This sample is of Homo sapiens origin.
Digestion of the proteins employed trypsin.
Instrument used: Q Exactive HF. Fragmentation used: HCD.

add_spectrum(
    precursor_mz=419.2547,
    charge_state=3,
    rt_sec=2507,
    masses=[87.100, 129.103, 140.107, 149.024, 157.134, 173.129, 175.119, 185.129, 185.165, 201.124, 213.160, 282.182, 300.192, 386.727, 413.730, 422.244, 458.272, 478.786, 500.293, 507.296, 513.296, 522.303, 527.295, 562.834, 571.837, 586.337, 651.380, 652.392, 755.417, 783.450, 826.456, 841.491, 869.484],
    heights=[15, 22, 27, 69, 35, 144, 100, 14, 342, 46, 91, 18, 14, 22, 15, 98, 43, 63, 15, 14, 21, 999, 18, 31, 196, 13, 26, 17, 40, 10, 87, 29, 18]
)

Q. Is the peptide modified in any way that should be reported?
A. Nope.

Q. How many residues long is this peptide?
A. 12 residues.

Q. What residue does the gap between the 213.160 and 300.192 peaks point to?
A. The spacing comes out at 87.032. That corresponds to serine (S), residue mass 87.032.

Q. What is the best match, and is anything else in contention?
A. LVSIAGTRPSVR
Conf.: confident

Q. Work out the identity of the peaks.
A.
y10++: 522.30
a2+: 185.17
y11++: 571.84
SI-CO internal: 173.13
y1+: 175.12
y8++: 422.24
b2+: 213.16
y8-NH3+: 826.46
y9++: 478.79
SI internal: 201.12
y4+: 458.27
y7-NH3+: 755.42
IA-CO internal: 157.13
y11-H2O++: 562.83
y7++: 386.73
y10-H2O++: 513.30
b3-H2O+: 282.18
y8-NH3++: 413.73
IA internal: 185.13
b3+: 300.19